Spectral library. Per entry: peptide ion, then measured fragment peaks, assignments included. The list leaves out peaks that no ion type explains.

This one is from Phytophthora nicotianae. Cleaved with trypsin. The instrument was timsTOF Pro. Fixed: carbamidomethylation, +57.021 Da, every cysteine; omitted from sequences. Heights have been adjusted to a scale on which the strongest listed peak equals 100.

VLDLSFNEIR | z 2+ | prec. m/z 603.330
328.188|11.18 <b3>
531.298|3.52 <y4>
553.796|4.46 <y9^2+>
678.361|24.93 <y5>
765.395|66.31 <y6>
878.477|16.66 <y7>
975.495|4.21 <y8-18>
976.491|5.26 <y8-17>
993.506|100.00 <y8>
1106.581|19.08 <y9>
Confidence: near certain

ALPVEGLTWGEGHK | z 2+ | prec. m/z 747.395
326.173|1.74 <int PVE>
527.261|2.91 <y5>
713.339|5.20 <y6>
796.374|1.01 <y7-18>
814.387|6.53 <y7>
927.471|3.11 <y8>
984.492|10.53 <y9>
1095.531|2.74 <y10-18>
1113.533|13.66 <y10>
1212.608|4.64 <y11>
1291.646|4.51 <y12-18>
1309.662|100.00 <y12>
1422.740|2.70 <y13>
1493.776|15.58 <parent>
Confidence: near certain

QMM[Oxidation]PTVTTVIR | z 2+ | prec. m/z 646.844
407.144|2.74 <b3>
589.366|15.05 <y5>
688.435|6.85 <y6>
789.489|4.27 <y7>
868.539|4.83 <y8-18>
886.541|100.00 <y8>
969.583|3.77 <y9-64>
1033.578|15.69 <y9>
1292.679|37.33 <parent>
Confidence: near certain

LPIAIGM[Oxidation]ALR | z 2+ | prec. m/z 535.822
282.181|5.56 <int PIA>
367.269|4.42 <a4>
395.267|17.36 <b4>
480.357|3.36 <a5>
499.304|12.41 <y5-64>
506.281|3.17 <y4>
508.355|3.00 <b5>
563.300|37.08 <y5>
612.386|15.53 <y6-64>
676.382|47.27 <y6>
683.423|30.42 <y7-64>
712.408|1.68 <b7>
747.421|100.00 <y7>
783.452|2.37 <b8>
796.508|26.29 <y8-64>
860.506|64.55 <y8>
893.561|20.43 <y9-64>
957.559|94.58 <y9>
1070.644|54.64 <parent>
Confidence: near certain